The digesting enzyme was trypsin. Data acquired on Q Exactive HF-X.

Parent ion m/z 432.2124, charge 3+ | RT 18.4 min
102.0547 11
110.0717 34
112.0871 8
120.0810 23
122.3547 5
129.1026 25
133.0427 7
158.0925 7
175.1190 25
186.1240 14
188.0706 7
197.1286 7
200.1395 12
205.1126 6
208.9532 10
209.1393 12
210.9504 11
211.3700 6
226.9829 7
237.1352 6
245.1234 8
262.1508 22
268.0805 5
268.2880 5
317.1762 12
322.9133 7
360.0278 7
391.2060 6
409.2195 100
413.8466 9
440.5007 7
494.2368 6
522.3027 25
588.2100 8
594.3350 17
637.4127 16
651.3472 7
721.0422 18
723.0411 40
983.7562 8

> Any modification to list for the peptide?
Yes, specifically carbamidomethylation on C3.

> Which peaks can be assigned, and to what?
102.0547 = immonium E, 112.0871 = immonium R-NH3, 120.0810 = immonium F, 133.0427 = immonium C(cam), 158.0925 = y1-NH3, 175.1190 = y1, 186.1240 = b2, 205.1126 = y3 2+, 245.1234 = y2-NH3, 262.1508 = y2, 391.2060 = y3-H2O, 409.2195 = y3, 522.3027 = y4, 651.3472 = y5

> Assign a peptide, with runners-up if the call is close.
GKC[Carbamidomethyl]PSNEIFSR
Probability correct: 99%
Competing matches: none found

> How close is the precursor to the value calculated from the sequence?
Computed m/z 432.2118, giving +1.4 ppm error.